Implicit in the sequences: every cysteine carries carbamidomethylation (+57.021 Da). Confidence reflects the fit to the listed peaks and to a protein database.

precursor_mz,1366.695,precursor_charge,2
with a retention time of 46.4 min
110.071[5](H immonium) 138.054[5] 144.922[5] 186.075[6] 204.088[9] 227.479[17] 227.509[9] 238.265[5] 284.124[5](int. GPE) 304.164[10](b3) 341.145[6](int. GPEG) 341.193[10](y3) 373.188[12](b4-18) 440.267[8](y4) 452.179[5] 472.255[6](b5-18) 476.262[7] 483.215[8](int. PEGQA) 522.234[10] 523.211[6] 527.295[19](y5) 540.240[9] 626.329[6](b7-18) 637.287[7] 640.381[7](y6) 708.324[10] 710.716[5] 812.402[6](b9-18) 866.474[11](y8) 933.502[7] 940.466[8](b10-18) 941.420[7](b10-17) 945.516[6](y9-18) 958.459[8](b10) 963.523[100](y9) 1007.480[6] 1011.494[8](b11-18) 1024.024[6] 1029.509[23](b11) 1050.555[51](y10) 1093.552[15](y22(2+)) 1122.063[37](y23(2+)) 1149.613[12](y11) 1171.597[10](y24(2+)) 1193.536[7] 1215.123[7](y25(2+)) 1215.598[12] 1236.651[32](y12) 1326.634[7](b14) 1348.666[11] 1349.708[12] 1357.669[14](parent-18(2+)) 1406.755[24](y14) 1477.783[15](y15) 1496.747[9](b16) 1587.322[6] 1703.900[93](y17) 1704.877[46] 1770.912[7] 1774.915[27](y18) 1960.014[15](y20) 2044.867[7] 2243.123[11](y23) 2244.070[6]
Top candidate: FGVSVGPEGQAPEAGLSVSPPELSVGHK (confident)
Chemical formula: C121H190N32O40
Share of listed intensity explained: 73%
Bonds covered: 18 of 27
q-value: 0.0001
Order taken from the database: F1-V3, P7-E8, G9-Q10, P12-E13, G15-L16, P21-E22, G26-K28

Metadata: Taxonomy: Bos taurus. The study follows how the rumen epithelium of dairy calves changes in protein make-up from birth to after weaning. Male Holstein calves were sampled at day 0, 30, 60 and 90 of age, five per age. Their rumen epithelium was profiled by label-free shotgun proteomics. The digestion used trypsin. Spectra were recorded on Q Exactive HF using HCD fragmentation.